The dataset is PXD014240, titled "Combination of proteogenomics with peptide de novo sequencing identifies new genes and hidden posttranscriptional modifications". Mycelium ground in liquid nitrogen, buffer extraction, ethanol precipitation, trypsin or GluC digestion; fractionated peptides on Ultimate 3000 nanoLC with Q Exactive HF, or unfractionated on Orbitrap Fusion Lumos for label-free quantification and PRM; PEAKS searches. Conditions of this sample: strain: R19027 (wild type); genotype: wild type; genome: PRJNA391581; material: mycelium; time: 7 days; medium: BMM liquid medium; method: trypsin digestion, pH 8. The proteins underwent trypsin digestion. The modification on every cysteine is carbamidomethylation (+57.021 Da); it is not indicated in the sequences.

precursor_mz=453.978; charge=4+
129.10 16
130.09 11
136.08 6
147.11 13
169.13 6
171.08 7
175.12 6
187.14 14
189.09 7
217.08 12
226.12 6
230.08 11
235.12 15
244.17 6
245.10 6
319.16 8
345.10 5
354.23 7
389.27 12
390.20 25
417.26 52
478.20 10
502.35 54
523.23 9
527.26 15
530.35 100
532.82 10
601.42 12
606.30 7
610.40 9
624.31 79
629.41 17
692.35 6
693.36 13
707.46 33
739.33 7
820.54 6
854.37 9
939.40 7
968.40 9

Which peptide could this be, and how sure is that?
RLFIVTDNDDPHAGDK
How sure: confident

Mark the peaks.
129.10 (y1-H2O), 130.09 (y1-NH3), 147.11 (y1), 189.09 (internal-TD-CO), 217.08 (internal-TD), 230.08 (internal-DN), 235.12 (internal-PH), 319.16 (y3), 345.10 (internal-DND), 389.27 (a3), 390.20 (y4), 417.26 (b3), 478.20 (internal-PHAGD), 502.35 (a4), 527.26 (y5), 530.35 (b4), 601.42 (a5), 606.30 (y6-H2O), 624.31 (y6), 629.41 (b5), 739.33 (y7), 854.37 (y8), 968.40 (y9)

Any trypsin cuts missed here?
1, located after R1.

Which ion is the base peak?
The ion b4 accounts for m/z 530.35: the first 4 residues (RLFI), charge 1+.

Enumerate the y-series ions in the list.
y1, y3, y4, y5, y6, y7, y8 and y9.